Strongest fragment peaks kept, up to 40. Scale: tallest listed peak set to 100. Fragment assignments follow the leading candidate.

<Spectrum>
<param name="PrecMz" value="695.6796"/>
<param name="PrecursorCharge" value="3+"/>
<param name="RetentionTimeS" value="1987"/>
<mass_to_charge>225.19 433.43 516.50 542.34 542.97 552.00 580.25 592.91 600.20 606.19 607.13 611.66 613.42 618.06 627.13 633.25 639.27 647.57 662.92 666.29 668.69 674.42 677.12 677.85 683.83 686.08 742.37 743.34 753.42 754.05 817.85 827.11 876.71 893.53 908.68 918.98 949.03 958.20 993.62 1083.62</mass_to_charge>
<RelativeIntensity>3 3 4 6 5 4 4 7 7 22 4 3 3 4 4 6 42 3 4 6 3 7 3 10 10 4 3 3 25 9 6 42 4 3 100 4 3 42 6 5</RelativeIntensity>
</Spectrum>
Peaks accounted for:
y16(2+): 908.68
y17(2+): 958.20
y15(2+): 827.11
y17(3+): 639.27
y14(2+): 753.42
y16(3+): 606.19
y11(2+): 592.91
y12(2+): 666.29
y10(2+): 542.34
y18(2+): 993.62
y10: 1083.62
b5: 580.25
y7: 742.37
Peptide: VAVYM[+15.9949]SSFTPLMHNISGSK (99%)
Molecular formula: C92H145N23O28S2; Theoretical neutral mass: 2084.0071 Da; Cleavages seen: 9 of 18; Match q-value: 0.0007; From protein: Trypanothione reductase (TPR, P39051); Measured neutral mass: 2084.017 Da; Residues whose order the peaks leave open: P10-M12, H13-K19

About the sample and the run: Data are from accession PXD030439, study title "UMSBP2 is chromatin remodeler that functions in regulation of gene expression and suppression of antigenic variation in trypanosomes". Species of origin: Trypanosoma brucei. Sample details: material: cell lysate; treatment: affinity pull-down with TbUMSBP2 bait; extract: high-salt eluate, SDS-PAGE gel band, tryptic digest. Proteins were cut into peptides with trypsin. Instrument: LTQ Orbitrap (fragmentation by CID). Fragment masses are of low resolution, good to about 0.5 m/z.